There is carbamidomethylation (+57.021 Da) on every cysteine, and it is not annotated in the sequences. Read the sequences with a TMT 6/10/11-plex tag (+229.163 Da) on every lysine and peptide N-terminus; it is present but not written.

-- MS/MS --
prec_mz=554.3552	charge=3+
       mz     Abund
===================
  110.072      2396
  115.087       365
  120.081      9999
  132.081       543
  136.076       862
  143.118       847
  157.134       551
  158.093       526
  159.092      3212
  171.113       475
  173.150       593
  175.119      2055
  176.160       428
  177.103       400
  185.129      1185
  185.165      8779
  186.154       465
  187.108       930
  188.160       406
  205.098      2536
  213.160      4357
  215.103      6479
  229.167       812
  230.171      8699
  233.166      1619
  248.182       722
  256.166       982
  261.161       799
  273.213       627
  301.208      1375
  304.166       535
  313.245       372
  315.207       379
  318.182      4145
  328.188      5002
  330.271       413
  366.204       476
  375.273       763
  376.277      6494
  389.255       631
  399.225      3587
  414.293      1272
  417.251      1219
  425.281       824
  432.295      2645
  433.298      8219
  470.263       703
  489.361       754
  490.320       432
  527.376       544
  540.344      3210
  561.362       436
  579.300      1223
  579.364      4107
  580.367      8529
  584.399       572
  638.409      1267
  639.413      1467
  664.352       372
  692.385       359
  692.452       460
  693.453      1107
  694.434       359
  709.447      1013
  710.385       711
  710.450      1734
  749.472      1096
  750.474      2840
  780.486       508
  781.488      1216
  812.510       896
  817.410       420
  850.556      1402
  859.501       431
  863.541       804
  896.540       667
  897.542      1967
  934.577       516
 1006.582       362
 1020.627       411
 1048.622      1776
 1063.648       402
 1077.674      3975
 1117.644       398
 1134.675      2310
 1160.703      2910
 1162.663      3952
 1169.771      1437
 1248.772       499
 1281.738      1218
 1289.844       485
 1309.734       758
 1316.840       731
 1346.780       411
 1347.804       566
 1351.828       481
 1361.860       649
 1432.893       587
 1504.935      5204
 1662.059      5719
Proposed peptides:
1. ALLGLDKFLGR: 0.99
Mods: only the fixed ones | Theoretical neutral mass: 1660.0442 Da | Precursor mass error: -0.2 ppm | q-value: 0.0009 | Protein: Rab11 family-interacting protein 1 (RAB11FIP1, Q6WKZ4) | Species: Homo sapiens | Observed mass: 1660.044 Da | Order not fixed by the main ion series: L5-D6, L9-G10
Interpreted peaks:
y1: 175.119
y5++: 425.281
y7: 1077.674
b1: 301.208
b2: 414.293
b3: 527.376
b4: 584.399
b6: 812.510
b7: 1169.771
b8: 1316.840
y1-NH3: 158.093
a1: 273.213
immonium F: 120.081
cleaved tag: 230.171

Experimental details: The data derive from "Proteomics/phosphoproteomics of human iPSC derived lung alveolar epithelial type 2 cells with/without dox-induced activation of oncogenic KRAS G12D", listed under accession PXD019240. Source organism: Homo sapiens. The sample: strain: iPSC line with NKX2-1 GFP and SFTPC tdTomato reporters; material: iPSC-derived alveolar epithelial type 2 cells; genotype: doxycycline-inducible KRAS G12D in AAVS1; extract: whole proteome; tmt mix: doxycycline vs vehicle. The protein sample was treated with trypsin for digestion. Run on Q Exactive HF-X. Note that fragments of known charge are reported as if singly charged.